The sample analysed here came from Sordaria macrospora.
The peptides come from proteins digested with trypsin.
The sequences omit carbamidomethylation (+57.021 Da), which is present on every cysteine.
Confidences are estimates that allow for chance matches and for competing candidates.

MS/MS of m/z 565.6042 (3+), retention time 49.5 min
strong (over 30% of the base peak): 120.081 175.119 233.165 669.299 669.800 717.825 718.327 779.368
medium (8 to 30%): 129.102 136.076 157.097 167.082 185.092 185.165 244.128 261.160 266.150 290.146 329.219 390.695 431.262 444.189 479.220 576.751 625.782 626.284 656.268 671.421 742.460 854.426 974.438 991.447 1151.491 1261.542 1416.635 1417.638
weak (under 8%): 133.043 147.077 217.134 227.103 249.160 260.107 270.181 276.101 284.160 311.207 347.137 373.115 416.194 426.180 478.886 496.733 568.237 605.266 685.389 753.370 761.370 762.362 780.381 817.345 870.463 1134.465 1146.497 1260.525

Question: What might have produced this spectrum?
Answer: FLPSVCPDFGREDR
Match confidence: secure

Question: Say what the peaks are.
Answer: immonium F (120.081) | immonium C(cam) (133.043) | internal PS-CO (157.097) | internal PS-H2O (167.082) | y1 (175.119) | internal PS (185.092) | a2 (233.165) | internal VC (260.107) | b2 (261.160) | internal PSV-H2O (266.150) | internal PSV (284.160) | y2 (290.146) | internal SVC (347.137) | internal CPD (373.115) | internal PSVC (444.189) | y12+++ (478.886) | y10++ (625.782) | internal PSVCPD (656.268) | y11++ (669.299) | y12++ (717.825) | y6-H2O (761.370) | y8-NH3 (974.438) | y9-NH3 (1134.465) | y9 (1151.491) | y12-H2O (1416.635)